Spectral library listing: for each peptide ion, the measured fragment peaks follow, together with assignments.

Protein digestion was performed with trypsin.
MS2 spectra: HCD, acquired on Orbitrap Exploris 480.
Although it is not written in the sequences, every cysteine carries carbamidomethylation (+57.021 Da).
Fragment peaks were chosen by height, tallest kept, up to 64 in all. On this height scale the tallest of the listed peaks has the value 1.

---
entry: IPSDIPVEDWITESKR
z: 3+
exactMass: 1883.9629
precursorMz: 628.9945
peak_mz: [1360.714, 1359.688, 1163.562, 1114.584, 1039.483, 1034.524, 1014.586, 1000.601, 999.591, 966.482, 919.490, 913.573, 886.948, 886.430, 862.437, 859.504, 853.386, 842.542, 841.531, 837.921, 762.452, 743.466, 742.467, 733.422, 680.347, 631.383, 620.344, 619.858, 611.347, 526.288, 519.289, 497.232, 458.297, 441.200, 413.203, 398.166, 390.246, 385.207, 380.155, 327.129, 309.118, 300.119, 257.125, 243.134, 240.096, 239.114, 215.139, 211.144, 197.128, 185.092, 183.148, 175.119, 169.134, 159.092, 147.113, 146.093, 143.082, 136.076, 130.066, 129.102, 120.081, 115.087, 102.055, 101.071]
abundance: [0.160, 0.226, 0.124, 0.082, 0.084, 0.125, 0.115, 0.601, 0.194, 0.172, 0.113, 0.127, 0.089, 0.106, 0.098, 0.137, 0.121, 0.280, 0.134, 0.099, 0.099, 0.401, 0.224, 0.258, 0.523, 0.184, 1.000, 0.923, 0.112, 0.153, 0.103, 0.225, 0.153, 0.107, 0.310, 0.326, 0.098, 0.207, 0.151, 0.154, 0.141, 0.255, 0.138, 0.087, 0.171, 0.096, 0.235, 0.174, 0.159, 0.081, 0.163, 0.244, 0.107, 0.469, 0.084, 0.110, 0.084, 0.134, 0.109, 0.177, 0.266, 0.116, 0.151, 0.134]
annotation: [null, "y11", "y9", null, null, "y8", null, null, null, "b9", "y7", null, null, null, null, null, null, null, null, "y14 2+", null, null, null, "y6", "y11 2+", null, "y5", null, null, "b5", "y4", null, null, "PVED internal", "b4", null, "y3", "a4", null, null, null, "PSD internal", null, null, null, null, null, "b2", null, null, "a2", "y1", null, "Imm-W", null, null, null, null, null, null, null, null, "Imm-E", null]
Estimated probability: 99%

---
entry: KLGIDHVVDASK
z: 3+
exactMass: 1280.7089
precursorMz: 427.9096
peak_mz: [866.461, 865.472, 726.367, 682.357, 669.283, 664.378, 653.319, 652.303, 646.294, 618.354, 616.340, 613.366, 580.324, 577.314, 554.255, 539.366, 535.290, 529.310, 525.266, 520.771, 519.274, 511.374, 499.296, 492.253, 485.309, 482.260, 481.762, 471.291, 464.253, 440.298, 420.208, 400.257, 345.156, 317.223, 305.182, 274.118, 272.171, 246.156, 244.093, 234.145, 219.115, 219.079, 203.082, 202.053, 201.123, 183.149, 177.102, 175.122, 175.090, 173.128, 172.071, 155.045, 147.113, 138.055, 136.076, 130.086, 129.102, 127.087, 127.050, 120.081, 115.086, 110.071, 102.055, 101.071]
abundance: [0.116, 0.111, 0.148, 0.426, 0.140, 0.191, 0.458, 0.603, 0.284, 0.393, 0.417, 0.171, 0.127, 0.182, 0.200, 0.524, 0.495, 0.160, 0.145, 0.232, 0.341, 0.131, 0.111, 0.165, 0.161, 0.250, 0.191, 0.166, 0.367, 0.534, 0.125, 0.121, 0.179, 0.203, 0.234, 0.255, 0.134, 0.162, 0.187, 0.118, 0.116, 0.212, 0.131, 0.140, 0.212, 0.195, 0.160, 0.161, 0.373, 0.562, 0.623, 0.317, 0.676, 0.381, 0.249, 0.440, 1.000, 0.434, 0.351, 0.547, 0.110, 0.399, 0.178, 0.309]
annotation: [null, null, null, null, null, "b6", null, null, null, null, null, null, null, "y11 2+", null, null, null, null, null, "y10 2+", "y5", null, null, null, null, null, null, null, null, null, "y4", null, null, null, "y3", null, null, null, null, "y2", null, null, null, null, null, null, null, null, null, null, null, null, "y1", null, null, "y1-NH3", "y1-H2O", null, null, null, null, "Imm-H", null, null]
Estimated probability: 99%

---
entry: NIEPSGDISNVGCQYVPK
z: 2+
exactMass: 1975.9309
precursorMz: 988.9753
peak_mz: [1749.811, 1681.652, 1620.771, 1603.755, 1557.756, 1523.727, 1437.713, 1436.686, 1379.646, 1378.596, 1377.620, 1321.540, 1278.546, 1265.651, 1264.632, 1261.461, 1260.418, 1250.584, 1244.417, 1196.419, 1151.555, 1087.540, 1076.455, 1064.532, 1060.467, 964.336, 950.481, 924.552, 918.281, 902.297, 881.405, 875.412, 872.396, 851.408, 810.887, 770.372, 759.388, 734.319, 718.318, 700.313, 671.307, 670.321, 642.325, 608.249, 587.277, 506.297, 470.227, 468.174, 416.214, 412.125, 357.182, 343.233, 340.153, 297.094, 256.165, 244.165, 228.134, 226.155, 200.139, 175.119, 166.054, 147.113, 129.102, 102.055]
abundance: [0.116, 0.060, 0.819, 0.049, 0.049, 0.094, 0.052, 0.104, 0.066, 0.158, 0.289, 0.091, 0.057, 0.059, 0.157, 0.049, 0.380, 0.137, 0.159, 0.226, 0.408, 0.069, 0.072, 0.114, 0.087, 0.080, 0.096, 0.082, 0.049, 0.056, 0.109, 0.049, 0.060, 0.380, 0.469, 0.108, 0.069, 0.173, 0.622, 0.070, 0.051, 0.057, 0.090, 0.052, 0.066, 0.052, 0.067, 0.116, 0.050, 0.058, 0.387, 0.140, 0.063, 0.087, 0.051, 1.000, 0.684, 0.091, 0.821, 0.058, 0.099, 0.058, 0.128, 0.065]
annotation: ["y16", null, "y15", "y15-NH3", null, "y14", null, "y13", null, null, null, null, null, null, "y11", null, null, null, null, null, "y10", null, null, "y9", null, null, "y8", null, null, null, null, "y16 2+", null, "y7", "y15 2+", null, null, null, null, null, null, null, null, null, null, "y4", "PSGDI internal", null, null, null, "b3", "y3", "b3-NH3", null, null, "y2", "b2", "y2-H2O", "a2", null, null, "y1", "y1-H2O", "Imm-E"]
Estimated probability: 99%